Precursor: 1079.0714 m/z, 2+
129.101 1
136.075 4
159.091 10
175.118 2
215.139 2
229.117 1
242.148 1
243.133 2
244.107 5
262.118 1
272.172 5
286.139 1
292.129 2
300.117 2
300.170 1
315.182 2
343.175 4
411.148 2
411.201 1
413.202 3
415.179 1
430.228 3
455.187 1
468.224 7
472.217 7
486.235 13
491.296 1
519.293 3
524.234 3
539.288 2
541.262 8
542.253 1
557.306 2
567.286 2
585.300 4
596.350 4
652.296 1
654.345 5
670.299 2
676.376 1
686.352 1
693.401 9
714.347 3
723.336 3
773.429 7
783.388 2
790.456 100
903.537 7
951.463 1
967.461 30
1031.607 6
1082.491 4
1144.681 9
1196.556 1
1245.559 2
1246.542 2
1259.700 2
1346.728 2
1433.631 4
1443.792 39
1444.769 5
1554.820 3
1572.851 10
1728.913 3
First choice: EIWGVEPSDLQIPPPNIPR - confident
Mods: none | Elemental formula: C99H153N25O29 | Monoisotopic mass: 2156.1266 Da | Mass error: +0.8 ppm | Bonds covered: 15 of 18 | Precursor neutral mass: 2156.128 Da
Peak assignments:
y7 790.456
y13 1443.792
b4 486.235
y14 1572.851
immonium W 159.091
y6 693.401
y10 1144.681
internal PSDLQ 541.262
internal WGVE 472.217
y7-NH3 773.429
b4-H2O 468.224
y8 903.537
y9 1031.607
internal WG 244.107
internal PSDLQI 654.345
y2 272.172
b5 585.300
y5 596.350
internal WGV 343.175
internal VEPS 413.202
y14-H2O 1554.820
y16 1728.913
internal PPPNI 519.293
b6 714.347
y12 1346.728
a5 557.306
y1 175.118
internal PSD 300.117
a2 215.139
b2 243.133
b5-H2O 567.286
y11 1259.700
b3-H2O 411.201
a6 686.352
y6-NH3 676.376
internal GVE 286.139
internal LQ 242.148
internal VE 229.117
internal IW 300.170

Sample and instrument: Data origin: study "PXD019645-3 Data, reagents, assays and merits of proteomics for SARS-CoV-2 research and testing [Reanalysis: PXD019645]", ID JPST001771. The sample: material: cells. Proteins were digested with trypsin. Note that the instrument was Orbitrap Fusion Lumos.